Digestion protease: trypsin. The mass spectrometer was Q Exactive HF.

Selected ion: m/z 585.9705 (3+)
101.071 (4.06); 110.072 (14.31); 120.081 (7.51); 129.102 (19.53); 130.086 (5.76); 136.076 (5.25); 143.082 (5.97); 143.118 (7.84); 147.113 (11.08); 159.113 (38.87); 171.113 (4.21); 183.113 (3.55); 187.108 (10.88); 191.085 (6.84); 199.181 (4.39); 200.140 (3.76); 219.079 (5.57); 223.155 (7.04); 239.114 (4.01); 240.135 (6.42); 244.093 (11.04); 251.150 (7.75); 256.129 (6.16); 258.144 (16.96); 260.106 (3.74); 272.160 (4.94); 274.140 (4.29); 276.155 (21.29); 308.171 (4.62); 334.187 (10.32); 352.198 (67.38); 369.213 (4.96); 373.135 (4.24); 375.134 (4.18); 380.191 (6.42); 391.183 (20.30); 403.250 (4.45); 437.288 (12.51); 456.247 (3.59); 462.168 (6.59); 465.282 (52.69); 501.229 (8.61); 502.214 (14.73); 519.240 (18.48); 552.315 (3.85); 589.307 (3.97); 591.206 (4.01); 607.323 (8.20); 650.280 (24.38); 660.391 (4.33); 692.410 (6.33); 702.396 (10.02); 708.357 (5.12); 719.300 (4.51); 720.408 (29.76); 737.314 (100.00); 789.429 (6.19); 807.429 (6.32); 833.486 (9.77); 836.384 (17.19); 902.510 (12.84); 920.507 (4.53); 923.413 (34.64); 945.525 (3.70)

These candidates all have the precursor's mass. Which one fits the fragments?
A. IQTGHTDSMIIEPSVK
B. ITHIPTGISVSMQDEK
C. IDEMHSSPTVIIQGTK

Result: B, ITHIPTGISVSMQDEK.

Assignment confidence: secure
Fragment assignments: imm(Q) 101.071 | imm(H) 110.072 | y1-H2O 129.102 | y1-NH3 130.086 | int GI-CO 143.118 | y1 147.113 | int SV-CO 159.113 | int GI 171.113 | int SV 187.108 | int SM-CO 191.085 | int SM 219.079 | int HI-CO 223.155 | int TH 239.114 | int QD 244.093 | int HI 251.150 | int PTG 256.129 | y2-H2O 258.144 | int MQ 260.106 | int TGI 272.160 | int SVS 274.140 | y2 276.155 | b3-H2O 334.187 | b3 352.198 | int IPTG 369.213 | int QDE 373.135 | int MQD 375.134 | y3 391.183 | a4 437.288 | int PTGIS 456.247 | int SMQD 462.168 | b4 465.282 | y4-H2O 501.229 | y4-NH3 502.214 | y4 519.240 | y5 650.280 | a7 692.410 | b7-H2O 702.396 | y6-H2O 719.300 | b7 720.408 | y6 737.314 | b8 833.486 | y7 836.384 | b9-H2O 902.510 | y8 923.413